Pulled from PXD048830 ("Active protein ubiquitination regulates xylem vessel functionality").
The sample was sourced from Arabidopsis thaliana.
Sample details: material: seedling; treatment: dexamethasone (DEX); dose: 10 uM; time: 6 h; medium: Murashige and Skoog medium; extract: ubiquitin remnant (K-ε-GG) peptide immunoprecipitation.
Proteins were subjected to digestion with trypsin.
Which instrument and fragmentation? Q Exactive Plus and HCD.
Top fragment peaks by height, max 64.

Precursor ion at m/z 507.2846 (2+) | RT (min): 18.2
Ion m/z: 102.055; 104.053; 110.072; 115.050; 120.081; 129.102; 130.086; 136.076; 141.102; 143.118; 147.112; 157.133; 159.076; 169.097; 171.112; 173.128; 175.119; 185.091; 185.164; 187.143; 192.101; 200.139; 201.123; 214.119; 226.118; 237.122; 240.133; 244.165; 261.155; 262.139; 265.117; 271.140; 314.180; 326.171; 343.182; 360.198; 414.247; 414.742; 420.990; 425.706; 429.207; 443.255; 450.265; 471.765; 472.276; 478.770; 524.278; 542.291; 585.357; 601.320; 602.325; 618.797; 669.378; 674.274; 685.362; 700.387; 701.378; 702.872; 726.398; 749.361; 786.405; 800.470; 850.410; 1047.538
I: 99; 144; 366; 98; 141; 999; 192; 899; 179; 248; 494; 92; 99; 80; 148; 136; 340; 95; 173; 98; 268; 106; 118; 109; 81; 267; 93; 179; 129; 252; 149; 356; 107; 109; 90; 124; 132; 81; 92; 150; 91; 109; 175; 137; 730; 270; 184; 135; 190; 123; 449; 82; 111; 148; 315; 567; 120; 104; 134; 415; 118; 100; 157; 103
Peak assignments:
ion	m/z
y1-H2O	129.102
y4	472.276
y6	700.387
y1	147.112
y2	262.139
y1-NH3	130.086
y5	585.357
b4-H2O	524.278
y7^2	471.765
b4	542.291
int(DIP)	326.171
b2	314.180
b3	429.207
Leading candidate: AK(gg)DIPLDK
Confidence: confident
Modified residues: a diglycine remnant of ubiquitin on K2
Monoisotopic mass: 1012.5553 Da
Mass error: -0.7 ppm
Explained intensity: 32%
Cleavages seen: 6 of 7
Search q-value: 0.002